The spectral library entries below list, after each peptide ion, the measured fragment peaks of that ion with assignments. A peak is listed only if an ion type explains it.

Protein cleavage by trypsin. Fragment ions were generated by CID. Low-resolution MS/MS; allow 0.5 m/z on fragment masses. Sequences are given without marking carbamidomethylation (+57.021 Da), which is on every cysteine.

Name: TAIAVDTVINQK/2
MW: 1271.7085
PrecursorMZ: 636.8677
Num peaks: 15
357.3 10 b(4)
389.3 94 y(3)
438.1 16 b(5)-18
456.2 26 b(5)
502.3 47 y(4)
550.9 21 y(10)^2+
571.5 33 b(6)
672.3 9 b(7)
702.5 23 y(6)
771.5 33 b(8)
799.5 15 y(7)-18
817.5 82 y(7)
884.4 100 b(9)
916.5 40 y(8)
987.5 46 y(9)
Certainty: firm

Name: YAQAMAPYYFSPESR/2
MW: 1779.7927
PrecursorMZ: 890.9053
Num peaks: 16
488.3 12 y(4)
547.4 8 b(5)-18
548.2 5 b(5)-17
565.2 4 b(5)
575.5 10 y(5)
619.2 6 b(6)-17
636.3 15 b(6)
722.3 9 y(6)
1042.4 4 b(9)-17
1059.4 6 b(9)
1145.6 100 y(9)
1216.7 42 y(10)
1293.4 15 b(11)
1347.5 7 y(11)
1348.4 5 y(11) 13C
1418.8 7 y(12)
Certainty: firm

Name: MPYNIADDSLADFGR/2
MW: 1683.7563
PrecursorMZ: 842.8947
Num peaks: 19
379.3 25 y(3)
392.3 12 b(3)
494.4 10 y(4)
565.4 14 y(5)
591.4 9 a(5)
602.2 7 b(5)-17
619.3 12 b(5)
673.4 9 b(6)-17
765.4 27 y(7)
777.5 13 y(14)^2+ or a(7)
880.5 36 y(8)
920.4 11 b(8)
995.5 42 y(9)
1066.5 100 y(10)
1067.5 6 y(10) 13C
1179.5 29 y(11)
1293.7 25 y(12)
1306.5 14 b(12)
1456.7 10 y(13)
Certainty: good

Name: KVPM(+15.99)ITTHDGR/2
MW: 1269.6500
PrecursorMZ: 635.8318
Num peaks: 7
232.1 8 y(2)
484.5 3 y(4)
522.5 100 y(9)^2+
572.2 14 y(10)^2+
626.9 7 prec-18^2+
1039.7 18 b(9)
1043.6 28 y(9)
Certainty: firm